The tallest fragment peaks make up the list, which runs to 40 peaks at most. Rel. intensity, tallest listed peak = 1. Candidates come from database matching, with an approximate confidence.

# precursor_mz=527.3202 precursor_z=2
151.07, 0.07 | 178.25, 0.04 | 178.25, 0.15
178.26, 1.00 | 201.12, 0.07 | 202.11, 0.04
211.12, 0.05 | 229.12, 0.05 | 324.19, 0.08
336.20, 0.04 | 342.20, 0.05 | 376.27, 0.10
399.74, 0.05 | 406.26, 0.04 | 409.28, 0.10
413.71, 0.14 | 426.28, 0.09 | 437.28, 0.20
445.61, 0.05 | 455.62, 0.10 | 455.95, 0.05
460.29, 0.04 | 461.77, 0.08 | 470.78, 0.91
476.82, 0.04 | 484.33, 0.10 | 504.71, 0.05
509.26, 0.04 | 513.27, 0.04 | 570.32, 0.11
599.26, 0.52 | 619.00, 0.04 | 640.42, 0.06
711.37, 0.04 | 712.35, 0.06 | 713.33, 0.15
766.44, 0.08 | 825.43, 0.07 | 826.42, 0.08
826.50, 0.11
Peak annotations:
ion	m/z
y4	484.33
y6 +GV	640.42
y7 +W	826.50
b5	570.32
b7 +PV	766.44
b8^2 +R	461.77
b2-NH3	211.12
Peptide matches:
1. ARWGVPVRL (confidence 90%)
PTMs: none; Molecular formula: C49H80N16O10; Theoretical neutral mass: 1052.6243 Da; Mass error: +1.4 ppm; Explained intensity: 11%; Cleavages seen: 5 of 8; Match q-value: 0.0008; Protein's organism: Homo sapiens; Observed mass: 1052.626 Da; Residues whose order the peaks leave open: A1-R2, G4-V5, P6-V7

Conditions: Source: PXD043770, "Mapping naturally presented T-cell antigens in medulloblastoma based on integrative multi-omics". The sample was taken from Homo sapiens. Conditions of this sample: material: brain tumor tissue; clinical group: medulloblastoma; extract: HLA class I immunoprecipitation (W6/32). These are peptides measured without any protease digest. The peptide ions were fragmented by CID; the mass spectrometer was Orbitrap Fusion Lumos.